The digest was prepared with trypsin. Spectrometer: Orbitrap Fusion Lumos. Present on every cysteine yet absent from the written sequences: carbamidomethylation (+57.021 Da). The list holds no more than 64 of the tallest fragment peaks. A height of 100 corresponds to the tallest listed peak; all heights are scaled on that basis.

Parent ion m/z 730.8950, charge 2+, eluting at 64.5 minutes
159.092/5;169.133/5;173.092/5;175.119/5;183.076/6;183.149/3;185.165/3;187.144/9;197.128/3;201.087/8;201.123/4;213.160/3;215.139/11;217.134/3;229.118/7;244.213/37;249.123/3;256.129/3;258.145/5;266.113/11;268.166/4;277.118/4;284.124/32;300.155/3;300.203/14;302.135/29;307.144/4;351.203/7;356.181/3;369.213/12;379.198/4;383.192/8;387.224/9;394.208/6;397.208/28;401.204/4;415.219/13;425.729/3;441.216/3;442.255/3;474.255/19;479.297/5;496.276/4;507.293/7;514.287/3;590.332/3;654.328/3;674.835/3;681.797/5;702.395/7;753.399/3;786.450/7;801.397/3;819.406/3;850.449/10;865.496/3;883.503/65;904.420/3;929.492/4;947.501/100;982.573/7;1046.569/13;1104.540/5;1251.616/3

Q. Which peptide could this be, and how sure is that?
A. EATIVPPAQIM(ox)FK
Confidence: confident

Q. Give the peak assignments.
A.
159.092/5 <none>;169.133/5 <VP-CO internal>;173.092/5 <a2>;175.119/5 <none>;183.076/6 <b2-H2O>;183.149/3 <none>;185.165/3 <IV-CO internal>;187.144/9 <TI-CO internal>;197.128/3 <VP internal>;201.087/8 <b2>;201.123/4 <none>;213.160/3 <IV internal>;215.139/11 <TI internal>;217.134/3 <none>;229.118/7 <none>;244.213/37 <none>;249.123/3 <none>;256.129/3 <none>;258.145/5 <none>;266.113/11 <none>;268.166/4 <none>;277.118/4 <none>;284.124/32 <b3-H2O>;300.155/3 <none>;300.203/14 <none>;302.135/29 <b3>;307.144/4 <none>;351.203/7 <none>;356.181/3 <none>;369.213/12 <none>;379.198/4 <none>;383.192/8 <none>;387.224/9 <a4>;394.208/6 <PPAQ internal>;397.208/28 <b4-H2O>;401.204/4 <none>;415.219/13 <b4>;425.729/3 <y7++>;441.216/3 <y3>;442.255/3 <y8-CH4SO++>;474.255/19 <y8++>;479.297/5 <none>;496.276/4 <b5-H2O>;507.293/7 <PPAQI internal>;514.287/3 <b5>;590.332/3 <none>;654.328/3 <PPAQIM(ox) internal>;674.835/3 <none>;681.797/5 <none>;702.395/7 <none>;753.399/3 <y6>;786.450/7 <y7-CH4SO>;801.397/3 <none>;819.406/3 <none>;850.449/10 <y7>;865.496/3 <none>;883.503/65 <y8-CH4SO>;904.420/3 <none>;929.492/4 <none>;947.501/100 <y8>;982.573/7 <y9-CH4SO>;1046.569/13 <y9>;1104.540/5 <none>;1251.616/3 <none>

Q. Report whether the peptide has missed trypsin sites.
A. None present.

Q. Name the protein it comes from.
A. Actin-related protein 2/3 complex subunit 5 (EHI_103440, B1N2Q5), residues 100 to 112.

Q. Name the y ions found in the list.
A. y3, y6, y7, y8 and y9.